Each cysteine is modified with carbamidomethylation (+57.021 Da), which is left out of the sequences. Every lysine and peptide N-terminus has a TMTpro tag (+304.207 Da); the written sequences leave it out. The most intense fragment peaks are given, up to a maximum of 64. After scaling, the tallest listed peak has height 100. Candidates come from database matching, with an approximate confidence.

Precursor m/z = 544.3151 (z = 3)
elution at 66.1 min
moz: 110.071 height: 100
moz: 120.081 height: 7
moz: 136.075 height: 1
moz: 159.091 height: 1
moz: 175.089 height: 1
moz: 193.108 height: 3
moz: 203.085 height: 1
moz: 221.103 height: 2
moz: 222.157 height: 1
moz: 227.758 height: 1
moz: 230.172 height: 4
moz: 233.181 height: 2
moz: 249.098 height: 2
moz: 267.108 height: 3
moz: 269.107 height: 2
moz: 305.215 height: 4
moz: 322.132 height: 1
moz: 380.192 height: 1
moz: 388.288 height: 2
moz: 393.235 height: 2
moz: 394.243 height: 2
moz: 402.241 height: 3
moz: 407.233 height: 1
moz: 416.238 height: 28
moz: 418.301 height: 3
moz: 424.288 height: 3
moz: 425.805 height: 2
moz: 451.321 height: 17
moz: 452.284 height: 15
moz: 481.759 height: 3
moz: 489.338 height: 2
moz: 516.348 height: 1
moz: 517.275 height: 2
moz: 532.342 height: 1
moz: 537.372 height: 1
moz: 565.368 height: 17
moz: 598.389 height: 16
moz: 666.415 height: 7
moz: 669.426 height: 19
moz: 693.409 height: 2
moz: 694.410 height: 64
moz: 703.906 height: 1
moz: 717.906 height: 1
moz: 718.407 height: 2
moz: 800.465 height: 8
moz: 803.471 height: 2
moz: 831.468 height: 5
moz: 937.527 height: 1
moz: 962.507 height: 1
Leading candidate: FLEHMAFK
Probability: 99%
Modifications: only the fixed ones
Elemental formula: C65[13C]14H121N13[15N]4O17S
Calculated mass: 1629.9198 Da
Intensity explained: 89%
From protein: Mitochondrial-processing peptidase subunit beta (PMPCB, O75439)
Protein positions: 102-109
Species: Homo sapiens
Specificity: one end was not made by the enzyme
Residues the ladder does not order: none
Fragment matches:
  451.321 y(1)
  598.389 y(2)
  669.426 y(3)
  800.465 y(4)
  937.527 y(5)
  452.284 b(1)
  565.368 b(2)
  694.410 b(3)
  831.468 b(4)
  416.238 b(4)^2
  962.507 b(5)
  481.759 b(5)^2
  517.275 b(6)^2
  407.233 b(4)-H2O^2
  424.288 a(1)
  537.372 a(2)
  666.415 a(3)
  803.471 a(4)
  175.089 internal-MA-CO
  203.085 internal-MA
  249.098 internal-EH-H2O
  267.108 internal-EH
  269.107 internal-HM
  380.192 internal-LEH
  110.071 H immonium
  120.081 F immonium
  305.215 cleaved tag

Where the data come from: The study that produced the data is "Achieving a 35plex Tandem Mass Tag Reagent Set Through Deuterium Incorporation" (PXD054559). Sample origin: Homo sapiens. Conditions of this sample: material: cells. For digestion, trypsin was used. Fragmentation method: HCD.